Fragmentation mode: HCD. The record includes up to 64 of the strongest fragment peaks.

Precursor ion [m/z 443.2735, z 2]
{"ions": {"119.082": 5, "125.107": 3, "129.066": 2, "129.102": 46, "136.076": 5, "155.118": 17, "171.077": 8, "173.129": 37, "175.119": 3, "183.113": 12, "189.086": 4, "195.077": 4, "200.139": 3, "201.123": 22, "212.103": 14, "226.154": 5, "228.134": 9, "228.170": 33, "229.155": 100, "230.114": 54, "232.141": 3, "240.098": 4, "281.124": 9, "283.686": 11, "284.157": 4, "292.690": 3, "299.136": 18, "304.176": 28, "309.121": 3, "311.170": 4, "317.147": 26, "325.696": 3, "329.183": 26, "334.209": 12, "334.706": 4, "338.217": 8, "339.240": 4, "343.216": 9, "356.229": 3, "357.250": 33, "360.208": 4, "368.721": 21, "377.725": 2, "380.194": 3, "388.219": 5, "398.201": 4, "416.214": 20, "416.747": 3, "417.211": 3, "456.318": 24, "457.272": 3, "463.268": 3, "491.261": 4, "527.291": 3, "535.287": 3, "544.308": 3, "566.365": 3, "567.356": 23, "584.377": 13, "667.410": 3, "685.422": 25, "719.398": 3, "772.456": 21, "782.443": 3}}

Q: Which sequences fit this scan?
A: LSTQVKPL
Match probability: 99%
Lower-ranked matches: n/a

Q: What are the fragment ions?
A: {"y2": 229.16, "y3": 357.25, "y4": 456.32, "y5": 584.38, "y5 2+": 292.69, "y6": 685.42, "y6 2+": 343.22, "y7": 772.46, "b2": 201.12, "b7 2+": 377.73, "y3-H2O": 339.24, "y6-H2O": 667.41, "y6-H2O 2+": 334.21, "y6-NH3 2+": 334.71, "b2-H2O": 183.11, "b3-H2O": 284.16, "b7-H2O 2+": 368.72, "a2": 173.13, "int. ST-H2O": 171.08, "int. ST": 189.09, "int. QV-CO": 200.14, "int. TQ-H2O": 212.10, "int. KP": 226.15, "int. QV": 228.13, "int. VK": 228.17, "int. TQ": 230.11, "int. STQ-H2O": 299.14, "int. TQV-H2O": 311.17, "int. STQ": 317.15, "int. TQV": 329.18, "int. QVK": 356.23, "int. STQV": 416.21}

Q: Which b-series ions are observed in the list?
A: b2 and b7.